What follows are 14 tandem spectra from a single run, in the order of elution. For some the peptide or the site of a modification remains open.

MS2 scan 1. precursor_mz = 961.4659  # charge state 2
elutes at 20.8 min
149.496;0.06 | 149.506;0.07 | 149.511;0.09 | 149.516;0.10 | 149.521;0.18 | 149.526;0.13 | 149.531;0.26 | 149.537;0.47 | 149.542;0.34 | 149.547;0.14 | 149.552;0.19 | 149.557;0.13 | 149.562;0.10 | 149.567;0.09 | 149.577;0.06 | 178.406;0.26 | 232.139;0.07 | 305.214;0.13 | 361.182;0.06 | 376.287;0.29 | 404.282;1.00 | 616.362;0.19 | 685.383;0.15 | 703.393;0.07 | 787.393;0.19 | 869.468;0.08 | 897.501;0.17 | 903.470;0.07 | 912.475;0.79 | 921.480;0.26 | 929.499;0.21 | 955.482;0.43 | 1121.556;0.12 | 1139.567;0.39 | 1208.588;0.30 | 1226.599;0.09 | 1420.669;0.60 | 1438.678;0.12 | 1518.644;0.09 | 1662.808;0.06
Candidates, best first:
#1 (+304.21)-VPDS(+79.97)PSPAPSLEEGR 0.75
#2 (+304.21)-VPDSPS(+79.97)PAPSLEEGR 0.25
The doubt is over which residue is modified.
Protein: Dachshund homolog 1 (DACH1, Q9UI36); Organism: Homo sapiens
Marked peaks under the best match: 232.139 -> y(2), 305.214 -> whole tag, 361.182 -> y(3), 376.287 -> a(1), 404.282 -> b(1), 616.362 -> b(3), 685.383 -> b(4)-H3PO4, 787.393 -> y(7), 869.468 -> b(6)-H3PO4, 912.475 -> prec-H3PO4++, 955.482 -> y(9), 1121.556 -> y(11)-H2O, 1139.567 -> y(11), 1208.588 -> y(12)-H3PO4, 1420.669 -> y(14)-H3PO4, 1518.644 -> y(14)

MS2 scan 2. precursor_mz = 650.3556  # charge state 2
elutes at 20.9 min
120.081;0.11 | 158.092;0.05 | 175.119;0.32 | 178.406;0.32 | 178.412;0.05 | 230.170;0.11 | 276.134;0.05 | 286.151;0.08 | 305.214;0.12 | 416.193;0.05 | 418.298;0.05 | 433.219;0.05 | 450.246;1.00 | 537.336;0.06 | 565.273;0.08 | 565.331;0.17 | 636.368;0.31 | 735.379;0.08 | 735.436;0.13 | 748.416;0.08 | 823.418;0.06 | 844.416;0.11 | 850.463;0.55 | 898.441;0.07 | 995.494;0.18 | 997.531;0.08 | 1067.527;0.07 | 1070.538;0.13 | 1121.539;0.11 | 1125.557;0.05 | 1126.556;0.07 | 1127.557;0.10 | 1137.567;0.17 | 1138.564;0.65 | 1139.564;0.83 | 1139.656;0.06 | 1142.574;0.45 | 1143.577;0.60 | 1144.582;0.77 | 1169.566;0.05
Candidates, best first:
#1 (+304.21)-PYAVDFQR 0.99
Monoisotopic mass: 1298.6944 Da; Protein: 1,4-alpha-glucan-branching enzyme (GBE1, Q04446); Organism: Homo sapiens
Marked peaks: 120.081 -> immonium F, 158.092 -> y(1)-NH3, 175.119 -> y(1), 286.151 -> y(2)-NH3, 305.214 -> whole tag, 433.219 -> y(3)-NH3, 450.246 -> y(3), 537.336 -> a(2), 565.273 -> y(4), 565.331 -> b(2), 636.368 -> b(3), 735.379 -> y(6), 735.436 -> b(4), 850.463 -> b(5), 898.441 -> y(7), 997.531 -> b(6)

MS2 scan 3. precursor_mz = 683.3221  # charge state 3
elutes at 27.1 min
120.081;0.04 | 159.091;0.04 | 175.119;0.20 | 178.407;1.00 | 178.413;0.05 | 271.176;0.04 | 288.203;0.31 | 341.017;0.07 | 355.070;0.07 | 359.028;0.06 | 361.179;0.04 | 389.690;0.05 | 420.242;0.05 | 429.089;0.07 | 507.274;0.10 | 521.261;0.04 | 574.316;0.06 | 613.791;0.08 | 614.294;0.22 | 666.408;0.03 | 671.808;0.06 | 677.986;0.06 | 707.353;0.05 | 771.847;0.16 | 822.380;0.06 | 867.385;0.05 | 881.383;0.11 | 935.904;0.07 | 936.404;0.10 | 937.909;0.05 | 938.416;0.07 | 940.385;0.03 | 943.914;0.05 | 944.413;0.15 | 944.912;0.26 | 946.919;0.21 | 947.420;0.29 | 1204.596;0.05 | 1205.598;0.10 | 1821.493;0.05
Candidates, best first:
#1 (+304.21)-SDAEDGEGTVASWELR, carrying a sodium ion in place of a proton (+21.982 Da) at an undetermined site 0.40
Marked peaks: 159.091 -> immonium W, 175.119 -> y(1), 271.176 -> y(2)-NH3, 288.203 -> y(2), 507.274 -> b(2), 613.791 -> y(11)++, 707.353 -> b(4), 822.380 -> b(5)

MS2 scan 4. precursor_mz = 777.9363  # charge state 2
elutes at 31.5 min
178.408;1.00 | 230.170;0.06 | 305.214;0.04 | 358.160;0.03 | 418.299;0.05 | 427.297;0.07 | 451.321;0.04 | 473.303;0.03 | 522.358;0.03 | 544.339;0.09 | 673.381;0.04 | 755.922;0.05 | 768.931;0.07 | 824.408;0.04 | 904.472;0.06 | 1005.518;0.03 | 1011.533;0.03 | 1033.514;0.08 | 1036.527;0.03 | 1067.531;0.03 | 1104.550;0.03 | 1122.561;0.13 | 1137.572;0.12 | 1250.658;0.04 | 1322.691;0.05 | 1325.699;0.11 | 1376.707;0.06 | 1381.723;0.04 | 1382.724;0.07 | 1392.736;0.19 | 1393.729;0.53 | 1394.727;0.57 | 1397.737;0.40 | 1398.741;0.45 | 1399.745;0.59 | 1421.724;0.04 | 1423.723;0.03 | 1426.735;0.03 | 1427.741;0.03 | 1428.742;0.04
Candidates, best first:
#1 (+304.21)-ITSFEEAK(+304.21) with a sodium ion in place of a proton (+21.982 Da); the site is not settled 0.40
Marked peaks: 305.214 -> whole tag, 418.299 -> b(1), 451.321 -> y(1), 522.358 -> y(2), 768.931 -> prec-H2O++, 904.472 -> b(5), 1005.518 -> a(6), 1033.514 -> b(6), 1036.527 -> y(6), 1104.550 -> b(7), 1137.572 -> y(7)

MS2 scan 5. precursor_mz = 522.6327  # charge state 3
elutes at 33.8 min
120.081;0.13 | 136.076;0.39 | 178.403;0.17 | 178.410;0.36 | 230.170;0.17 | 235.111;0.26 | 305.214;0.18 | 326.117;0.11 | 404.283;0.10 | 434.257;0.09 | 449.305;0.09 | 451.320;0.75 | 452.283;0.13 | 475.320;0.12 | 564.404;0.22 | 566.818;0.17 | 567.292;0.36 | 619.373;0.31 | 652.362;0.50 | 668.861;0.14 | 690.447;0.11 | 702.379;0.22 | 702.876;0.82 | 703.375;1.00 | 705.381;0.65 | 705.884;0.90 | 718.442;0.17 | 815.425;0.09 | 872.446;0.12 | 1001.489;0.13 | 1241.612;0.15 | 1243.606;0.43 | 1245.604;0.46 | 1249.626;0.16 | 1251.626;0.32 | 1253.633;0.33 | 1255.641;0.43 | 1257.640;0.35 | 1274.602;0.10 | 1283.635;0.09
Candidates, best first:
#1 (+304.21)-FAEYGEIK(+304.21) with an M+1 precursor 0.80
Marked peaks: 120.081 -> immonium F, 136.076 -> immonium Y, 305.214 -> whole tag, 451.320 -> y(1), 452.283 -> b(1), 564.404 -> y(2), 652.362 -> b(3), 815.425 -> b(4), 872.446 -> b(5), 1001.489 -> b(6)

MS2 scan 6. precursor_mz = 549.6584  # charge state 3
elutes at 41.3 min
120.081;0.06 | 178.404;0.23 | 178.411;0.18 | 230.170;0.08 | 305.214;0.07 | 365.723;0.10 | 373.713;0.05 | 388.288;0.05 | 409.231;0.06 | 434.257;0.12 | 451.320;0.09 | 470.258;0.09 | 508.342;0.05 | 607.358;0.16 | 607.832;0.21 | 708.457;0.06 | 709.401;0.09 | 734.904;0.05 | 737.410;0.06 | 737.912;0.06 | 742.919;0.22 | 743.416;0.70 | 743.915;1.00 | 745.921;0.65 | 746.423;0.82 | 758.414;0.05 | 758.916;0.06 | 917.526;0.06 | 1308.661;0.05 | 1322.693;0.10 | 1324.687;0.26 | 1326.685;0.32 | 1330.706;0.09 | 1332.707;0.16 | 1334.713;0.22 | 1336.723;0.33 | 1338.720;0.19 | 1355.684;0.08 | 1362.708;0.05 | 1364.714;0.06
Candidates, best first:
#1 (+304.21)-EIQLEISGK(+304.21), carrying a sodium ion in place of a proton (+21.982 Da) at an undetermined site 0.40
Marked peaks: 305.214 -> whole tag, 434.257 -> b(1), 451.320 -> y(1), 508.342 -> y(2), 607.358 -> y(8)++, 708.457 -> y(4)

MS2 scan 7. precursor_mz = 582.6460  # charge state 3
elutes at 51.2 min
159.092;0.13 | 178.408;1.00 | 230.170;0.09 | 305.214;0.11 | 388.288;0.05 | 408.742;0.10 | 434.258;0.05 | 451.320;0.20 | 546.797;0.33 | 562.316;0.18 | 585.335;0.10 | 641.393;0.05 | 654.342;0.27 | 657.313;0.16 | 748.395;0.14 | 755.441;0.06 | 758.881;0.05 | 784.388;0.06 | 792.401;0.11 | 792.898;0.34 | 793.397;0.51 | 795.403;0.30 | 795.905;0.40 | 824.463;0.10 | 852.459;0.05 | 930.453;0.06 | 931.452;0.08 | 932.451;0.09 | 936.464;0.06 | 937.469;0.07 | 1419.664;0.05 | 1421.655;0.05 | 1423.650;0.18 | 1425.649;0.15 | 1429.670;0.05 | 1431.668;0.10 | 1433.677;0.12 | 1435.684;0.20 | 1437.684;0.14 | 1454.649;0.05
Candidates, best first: unknown

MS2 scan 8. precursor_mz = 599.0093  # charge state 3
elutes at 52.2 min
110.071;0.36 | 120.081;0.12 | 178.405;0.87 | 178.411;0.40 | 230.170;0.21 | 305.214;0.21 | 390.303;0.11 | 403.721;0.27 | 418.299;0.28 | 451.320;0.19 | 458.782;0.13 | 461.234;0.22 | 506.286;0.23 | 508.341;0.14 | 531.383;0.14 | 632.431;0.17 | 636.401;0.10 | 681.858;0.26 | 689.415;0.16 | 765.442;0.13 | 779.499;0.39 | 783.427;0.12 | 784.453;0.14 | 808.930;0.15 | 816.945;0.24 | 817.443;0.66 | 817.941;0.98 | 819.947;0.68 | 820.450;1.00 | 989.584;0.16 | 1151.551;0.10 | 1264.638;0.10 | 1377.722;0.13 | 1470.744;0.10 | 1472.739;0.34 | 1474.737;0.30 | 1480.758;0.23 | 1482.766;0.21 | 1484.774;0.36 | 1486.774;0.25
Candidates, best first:
#1 (+304.21)-IIITEDGEFK(+304.21) with a sodium ion in place of a proton (+21.982 Da) (unlocalised) 0.90
Protein: DNA-directed RNA polymerase II subunit RPB1 (POLR2A, P24928); Organism: Homo sapiens
Marked peaks: 120.081 -> immonium F, 305.214 -> whole tag, 390.303 -> a(1), 403.721 -> y(4)++, 418.299 -> b(1), 451.320 -> y(1), 461.234 -> y(5)++, 531.383 -> b(2), 989.584 -> b(6), 1151.551 -> y(7), 1264.638 -> y(8), 1377.722 -> y(9)

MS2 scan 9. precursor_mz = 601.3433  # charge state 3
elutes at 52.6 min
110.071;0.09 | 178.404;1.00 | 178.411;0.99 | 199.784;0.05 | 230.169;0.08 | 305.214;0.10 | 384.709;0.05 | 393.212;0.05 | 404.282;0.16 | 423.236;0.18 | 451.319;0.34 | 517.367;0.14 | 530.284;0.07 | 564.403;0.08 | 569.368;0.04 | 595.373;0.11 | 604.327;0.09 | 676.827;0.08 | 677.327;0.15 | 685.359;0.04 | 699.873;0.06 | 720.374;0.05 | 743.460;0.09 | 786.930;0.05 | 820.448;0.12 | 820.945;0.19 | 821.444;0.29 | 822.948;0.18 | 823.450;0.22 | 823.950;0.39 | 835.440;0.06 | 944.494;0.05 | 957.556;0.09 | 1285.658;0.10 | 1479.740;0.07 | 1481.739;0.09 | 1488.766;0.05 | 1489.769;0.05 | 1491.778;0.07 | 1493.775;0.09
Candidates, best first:
#1 (+304.21)-VLPEVDLDSGK(+304.21) + a sodium ion in place of a proton (+21.982 Da) (site open) 0.90
Protein: Zinc finger protein 532 (ZNF532, Q9HCE3); Organism: Homo sapiens
Marked peaks: 305.214 -> whole tag, 404.282 -> b(1), 423.236 -> y(5)++, 451.319 -> y(1), 517.367 -> b(2), 530.284 -> y(7)++, 595.373 -> y(3), 699.873 -> y(10)++, 743.460 -> b(4), 957.556 -> b(6), 1285.658 -> y(9)

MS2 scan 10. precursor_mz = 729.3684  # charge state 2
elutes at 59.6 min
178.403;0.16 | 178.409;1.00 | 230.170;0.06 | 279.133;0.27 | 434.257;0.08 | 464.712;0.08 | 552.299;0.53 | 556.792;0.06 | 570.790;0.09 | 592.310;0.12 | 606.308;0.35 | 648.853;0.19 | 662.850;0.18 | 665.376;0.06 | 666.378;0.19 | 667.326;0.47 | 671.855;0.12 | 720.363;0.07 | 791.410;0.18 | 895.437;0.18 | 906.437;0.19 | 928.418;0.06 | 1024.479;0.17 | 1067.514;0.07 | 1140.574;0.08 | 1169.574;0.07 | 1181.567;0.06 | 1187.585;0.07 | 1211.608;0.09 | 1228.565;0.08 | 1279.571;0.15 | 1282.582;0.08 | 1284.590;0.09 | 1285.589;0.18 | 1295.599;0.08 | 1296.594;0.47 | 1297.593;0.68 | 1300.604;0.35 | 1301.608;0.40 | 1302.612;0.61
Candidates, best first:
#1 (+304.21)-EELDDVIALD and a sodium ion in place of a proton (+21.982 Da), position not fixed by the fragments 0.90
Protein: SUMO-activating enzyme subunit 2 (UBA2, Q9UBT2); Organism: Homo sapiens
Marked peaks: 434.257 -> b(1), 667.326 -> y(6), 720.363 -> prec-H2O++, 791.410 -> b(4), 895.437 -> y(8), 928.418 -> b(5), 1024.479 -> y(9), 1140.574 -> b(7), 1211.608 -> b(8)

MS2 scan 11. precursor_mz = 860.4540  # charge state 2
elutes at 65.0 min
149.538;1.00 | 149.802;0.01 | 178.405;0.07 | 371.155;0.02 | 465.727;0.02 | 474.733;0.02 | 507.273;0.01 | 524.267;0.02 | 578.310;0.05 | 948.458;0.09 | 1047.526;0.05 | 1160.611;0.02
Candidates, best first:
#1 (+304.21)-SDAPTGDVLLDEAL 0.90
Monoisotopic mass: 1718.8899 Da; Protein: Golgi phosphoprotein 3 (GOLPH3, Q9H4A6); Organism: Homo sapiens
Marked peaks: 507.273 -> b(2), 578.310 -> b(3), 948.458 -> b(7), 1047.526 -> b(8), 1160.611 -> b(9)

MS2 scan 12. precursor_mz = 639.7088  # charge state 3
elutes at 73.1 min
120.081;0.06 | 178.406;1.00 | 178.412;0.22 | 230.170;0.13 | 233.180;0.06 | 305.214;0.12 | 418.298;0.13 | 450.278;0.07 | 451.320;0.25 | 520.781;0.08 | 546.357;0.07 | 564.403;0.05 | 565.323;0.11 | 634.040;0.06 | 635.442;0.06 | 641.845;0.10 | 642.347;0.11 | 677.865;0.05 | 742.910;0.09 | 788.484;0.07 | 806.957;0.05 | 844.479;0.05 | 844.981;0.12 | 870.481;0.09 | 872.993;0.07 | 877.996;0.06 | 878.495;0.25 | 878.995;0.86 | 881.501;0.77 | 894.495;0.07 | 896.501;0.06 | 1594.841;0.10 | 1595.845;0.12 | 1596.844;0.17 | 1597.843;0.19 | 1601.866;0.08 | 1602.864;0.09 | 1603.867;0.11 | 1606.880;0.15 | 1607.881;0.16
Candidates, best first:
#1 (+304.21)-LQLETEIEALK(+304.21) with a sodium ion in place of a proton (+21.982 Da) (unlocalised) 0.40
Marked peaks: 305.214 -> whole tag, 418.298 -> b(1), 450.278 -> y(5)++, 451.320 -> y(1), 546.357 -> b(2), 564.403 -> y(2), 565.323 -> y(7)++, 634.040 -> prec-NH3+++, 635.442 -> y(3), 788.484 -> b(4)

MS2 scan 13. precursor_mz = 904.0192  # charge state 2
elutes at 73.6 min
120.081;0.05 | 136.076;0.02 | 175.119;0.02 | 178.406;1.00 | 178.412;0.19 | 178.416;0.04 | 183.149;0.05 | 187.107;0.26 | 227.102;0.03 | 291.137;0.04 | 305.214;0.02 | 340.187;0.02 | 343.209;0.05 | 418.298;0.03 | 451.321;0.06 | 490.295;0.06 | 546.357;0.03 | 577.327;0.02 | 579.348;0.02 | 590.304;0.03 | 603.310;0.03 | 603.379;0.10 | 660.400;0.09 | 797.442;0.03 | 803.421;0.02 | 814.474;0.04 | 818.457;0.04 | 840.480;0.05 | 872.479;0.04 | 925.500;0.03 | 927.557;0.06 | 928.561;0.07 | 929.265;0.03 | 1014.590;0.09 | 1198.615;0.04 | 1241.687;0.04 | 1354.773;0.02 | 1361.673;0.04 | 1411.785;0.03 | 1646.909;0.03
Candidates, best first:
#1 (+304.21)-NALGPGLSPELGPLPA 0.90
Monoisotopic mass: 1806.0212 Da; Protein: Leucine-rich repeat-containing protein 47 (LRRC47, Q8N1G4); Organism: Homo sapiens
Marked peaks: 187.107 -> y(2), 305.214 -> whole tag, 340.187 -> int PEL, 490.295 -> b(2), 603.379 -> b(3), 660.400 -> b(4), 797.442 -> b(6)-NH3, 814.474 -> b(6), 927.557 -> b(7), 928.561 -> b(7) iso1, 1014.590 -> b(8)

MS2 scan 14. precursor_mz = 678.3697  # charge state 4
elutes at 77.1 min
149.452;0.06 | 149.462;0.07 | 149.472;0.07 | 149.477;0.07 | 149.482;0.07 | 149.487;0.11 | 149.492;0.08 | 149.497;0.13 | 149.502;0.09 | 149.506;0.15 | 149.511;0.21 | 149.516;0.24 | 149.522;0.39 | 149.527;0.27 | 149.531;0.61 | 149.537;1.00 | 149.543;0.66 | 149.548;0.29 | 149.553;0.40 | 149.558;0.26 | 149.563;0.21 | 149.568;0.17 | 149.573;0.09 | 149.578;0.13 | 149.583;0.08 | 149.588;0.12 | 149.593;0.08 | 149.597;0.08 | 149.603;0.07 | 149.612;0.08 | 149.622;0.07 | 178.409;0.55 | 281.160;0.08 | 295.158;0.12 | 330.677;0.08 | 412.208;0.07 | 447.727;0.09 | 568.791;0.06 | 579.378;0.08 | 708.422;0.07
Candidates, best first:
#1 (+304.21)-M(+15.99)HAYALELLFDQLHEGAK(+304.21) 0.65
Marked peaks: 295.158 -> b(2)++, 330.677 -> b(3)++, 412.208 -> b(4)++, 447.727 -> b(5)++, 568.791 -> b(7)++, 579.378 -> y(3), 708.422 -> y(4)

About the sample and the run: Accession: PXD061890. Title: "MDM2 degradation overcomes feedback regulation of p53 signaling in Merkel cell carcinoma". Sample species: Homo sapiens. The protein sample was treated with trypsin for digestion. MS instrument: Orbitrap Fusion Lumos | fragmentation: HCD.